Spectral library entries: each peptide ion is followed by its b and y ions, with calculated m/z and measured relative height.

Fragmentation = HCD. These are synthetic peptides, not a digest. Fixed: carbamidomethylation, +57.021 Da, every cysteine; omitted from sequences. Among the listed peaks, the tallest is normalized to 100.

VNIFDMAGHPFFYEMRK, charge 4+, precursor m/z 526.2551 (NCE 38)
147.113 16 y(1)
214.119 53 b(2)
303.214 2 y(2)
327.203 4 b(3)
434.254 20 y(3)
510.752 1 y(7)^2
559.279 16 y(8)^2
563.297 14 y(4)
627.808 7 y(9)^2
656.319 5 y(10)^2
691.837 7 y(11)^2
726.360 16 y(5)
757.358 7 y(12)^2
814.871 9 y(13)^2
873.429 22 y(6)
888.405 6 y(14)^2
1020.497 14 y(7)
1117.550 100 y(8)
1254.609 4 y(9)
1311.630 2 y(10)

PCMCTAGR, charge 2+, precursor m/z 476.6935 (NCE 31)
175.119 78 y(1)
258.091 42 b(2)
303.178 11 y(3)
404.225 7 y(4)
428.167 21 y(7)^2
564.256 43 y(5)
695.296 61 y(6)
855.327 100 y(7)

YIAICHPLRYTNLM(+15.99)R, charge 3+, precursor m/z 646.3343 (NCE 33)
175.119 13 y(1)
277.155 40 b(2)
348.192 16 b(3)
461.276 1 b(4)
485.250 1 y(7)^2
549.281 2 y(4)
590.319 17 y(9)^2
650.329 4 y(5)
658.848 14 y(10)^2
738.864 29 y(11)^2
758.365 1 b(6)
795.406 22 y(12)^2
830.924 100 y(13)^2
887.466 10 y(14)^2
1124.603 2 b(9)

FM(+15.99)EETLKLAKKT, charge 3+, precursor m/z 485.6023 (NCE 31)
120.066 48 y(1)
248.160 96 y(2)
280.692 16 y(5)^2
295.111 53 b(2)
344.739 18 y(6)^2
376.255 37 y(3)
424.154 19 b(3)
447.293 44 y(4)
451.805 19 y(8)^2
516.327 20 y(9)^2
553.196 17 b(4)
560.377 68 y(5)
580.848 100 y(10)^2
604.323 17 b(10)^2
654.244 12 b(5)
654.366 90 y(11)^2
688.472 41 y(6)
801.556 19 y(7)
902.603 18 y(8)
1031.646 11 y(9)